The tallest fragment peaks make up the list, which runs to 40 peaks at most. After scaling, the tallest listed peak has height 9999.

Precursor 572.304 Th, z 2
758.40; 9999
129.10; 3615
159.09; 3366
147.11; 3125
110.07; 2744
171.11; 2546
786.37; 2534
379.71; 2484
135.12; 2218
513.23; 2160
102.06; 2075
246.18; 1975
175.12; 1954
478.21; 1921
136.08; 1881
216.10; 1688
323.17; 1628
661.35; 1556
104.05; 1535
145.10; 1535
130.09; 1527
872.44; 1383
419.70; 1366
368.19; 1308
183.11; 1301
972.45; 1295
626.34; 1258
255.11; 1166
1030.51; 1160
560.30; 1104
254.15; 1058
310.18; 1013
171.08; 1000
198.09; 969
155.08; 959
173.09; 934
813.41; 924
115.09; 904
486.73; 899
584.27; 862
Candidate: LGTNPTNAEVK - 99%
Monoisotopic mass: 1142.5932 Da | Matched intensity: 49% | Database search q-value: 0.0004 | Precursor neutral mass: 1142.593 Da | Specificity: one end was not made by the enzyme | Order not shown by the fragments: N7-E9
Peaks accounted for:
102.06,immonium E
129.10,y1-H2O
130.09,y1-NH3
147.11,y1
171.11,b2
246.18,y2
254.15,b3-H2O
368.19,b4-H2O
379.71,y7^2
513.23,internal-PTNAE
560.30,y5
661.35,y6
758.40,y7
872.44,y8
1030.51,y10

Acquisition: organism=Mus musculus. Sample conditions: treatment: pulsed SILAC heavy lysine diet. Protease: trypsin. Fragmentation was done with HCD.